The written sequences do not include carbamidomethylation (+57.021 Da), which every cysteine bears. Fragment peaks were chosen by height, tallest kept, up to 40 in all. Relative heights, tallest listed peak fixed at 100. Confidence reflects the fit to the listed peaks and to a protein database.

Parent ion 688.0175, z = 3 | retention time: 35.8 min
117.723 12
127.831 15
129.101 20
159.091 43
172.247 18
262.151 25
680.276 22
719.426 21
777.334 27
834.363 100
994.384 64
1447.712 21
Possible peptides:
  KLLKQLSAWCGPSSEDSR (0.90)
Formula: C88H144N26O29S
Error: -0.3 ppm
Bond coverage: 5 of 17
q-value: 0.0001
Source protein: Ribonucleases P/MRP protein subunit POP1 (POP1, Q99575)
Taxon: Homo sapiens
Order not fixed by the main ion series: K1-W9, S13-D16, S17-R18
Peak labels:
117.723 12 unassigned
127.831 15 unassigned
129.101 20 unassigned
159.091 43 imm W
172.247 18 unassigned
262.151 25 y2
680.276 22 y6
719.426 21 unassigned
777.334 27 y7
834.363 100 y8
994.384 64 y9
1447.712 21 unassigned

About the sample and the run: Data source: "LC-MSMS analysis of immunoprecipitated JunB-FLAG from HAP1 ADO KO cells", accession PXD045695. The sample originates from Homo sapiens. The sample: strain: HAP1; material: cells; genotype: ADO knockout, transfected with JUNB-FLAG plasmid; health: chronic myelogenous leukemia derived cell line; treatment: non-targeting control siRNA; dose: 25 nM siRNA; medium: IMDM; extract: JUNB-FLAG immunoprecipitation (Flag-Trap), Arg-C digest. Fragmentation was carried out by HCD, with Orbitrap Eclipse as the instrument.